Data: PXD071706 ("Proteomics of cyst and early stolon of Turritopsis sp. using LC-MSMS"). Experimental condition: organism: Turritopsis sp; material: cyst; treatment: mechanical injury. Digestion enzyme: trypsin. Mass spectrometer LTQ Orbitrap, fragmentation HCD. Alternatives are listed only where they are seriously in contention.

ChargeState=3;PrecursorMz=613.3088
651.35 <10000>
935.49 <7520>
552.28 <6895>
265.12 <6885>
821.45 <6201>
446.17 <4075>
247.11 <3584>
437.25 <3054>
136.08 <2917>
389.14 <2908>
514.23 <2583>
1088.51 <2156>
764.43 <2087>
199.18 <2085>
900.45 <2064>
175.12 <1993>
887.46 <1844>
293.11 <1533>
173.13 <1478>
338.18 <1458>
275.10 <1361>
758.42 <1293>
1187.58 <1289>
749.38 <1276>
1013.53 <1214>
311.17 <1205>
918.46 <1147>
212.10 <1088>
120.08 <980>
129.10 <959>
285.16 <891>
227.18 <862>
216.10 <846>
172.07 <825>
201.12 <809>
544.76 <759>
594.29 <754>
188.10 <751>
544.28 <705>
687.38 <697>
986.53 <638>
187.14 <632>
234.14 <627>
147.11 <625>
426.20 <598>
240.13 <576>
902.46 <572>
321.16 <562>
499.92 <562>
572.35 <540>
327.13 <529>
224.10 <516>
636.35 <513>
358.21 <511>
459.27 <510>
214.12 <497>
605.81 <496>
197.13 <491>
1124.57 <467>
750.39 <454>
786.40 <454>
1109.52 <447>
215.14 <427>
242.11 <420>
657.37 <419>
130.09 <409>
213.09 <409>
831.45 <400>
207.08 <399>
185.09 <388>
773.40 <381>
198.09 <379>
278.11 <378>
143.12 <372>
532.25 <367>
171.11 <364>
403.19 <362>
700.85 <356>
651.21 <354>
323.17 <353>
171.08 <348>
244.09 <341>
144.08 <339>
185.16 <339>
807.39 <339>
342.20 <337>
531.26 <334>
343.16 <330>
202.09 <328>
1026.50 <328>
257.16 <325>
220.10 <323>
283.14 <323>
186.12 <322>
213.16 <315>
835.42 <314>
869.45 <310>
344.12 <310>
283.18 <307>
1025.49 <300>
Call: QDTRKDTWGVVSSGSSK
Estimated probability: 90%
Alternatives: none found
Elemental formula: C76H124N24O29; Monoisotopic mass: 1836.8966 Da; Precursor mass error: +4.3 ppm; Intensity explained: 8%; Cleavages seen: 5 of 16; Measured neutral mass: 1836.905 Da; Stretches of unproven order: Q1-D2, T3-G9, V11-S15
What each peak is: y1-H2O = 129.10; y1-NH3 = 130.09; y1 = 147.11; a2 = 216.10; y2 = 234.14; b2 = 244.09; b3-H2O = 327.13; b9++ = 544.76; b10++ = 594.29; b9 = 1088.51; b10 = 1187.58